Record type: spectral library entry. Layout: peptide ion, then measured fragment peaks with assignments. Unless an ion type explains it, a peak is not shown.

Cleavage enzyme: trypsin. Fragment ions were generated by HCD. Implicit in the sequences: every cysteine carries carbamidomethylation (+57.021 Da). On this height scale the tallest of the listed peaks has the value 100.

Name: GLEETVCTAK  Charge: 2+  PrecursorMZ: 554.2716
• 84.045 10 imm(E-H2O)
• 84.081 4 imm(K-NH3)
• 86.097 48 imm(L/I)
• 102.055 21 imm(E)
• 129.102 8 y1-H2O+
• 130.086 3 y1-NH3+
• 133.043 5 imm(C(cam))
• 143.118 100 a2+
• 147.113 8 y1+
• 171.113 25 b2+
• 201.123 5 y2-NH3+
• 213.087 5 ET-H2O internal
• 218.150 8 y2+
• 231.098 5 ET internal
• 241.081 6 EE-H2O internal
• 244.075 3 CT-H2O internal
• 259.091 4 EE internal
• 262.086 3 CT internal
• 315.111 4 CTA-H2O internal
• 319.197 12 y3+
• 333.122 3 CTA internal
• 361.152 3 TVC internal
• 462.203 2 y4-NH3+
• 479.228 22 y4+
• 578.295 7 y5+
• 679.343 10 y6+
• 790.371 3 y7-H2O+
• 808.385 5 y7+
• 937.428 4 y8+
Estimated confidence: firm

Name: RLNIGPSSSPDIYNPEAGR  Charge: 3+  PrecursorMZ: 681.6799
• 175.119 100 y1+
• 268.165 85 IGP internal
• 303.178 40 y3+
• 355.160 25 PEAG internal
• 432.224 17 y4+
• 512.250 18 y5-NH3+
• 529.274 77 y5+
• 554.346 43 b5+
• 643.311 35 y6+
• 806.380 49 y7+
• 825.463 26 b8+
• 912.488 27 b9+
Estimated confidence: firm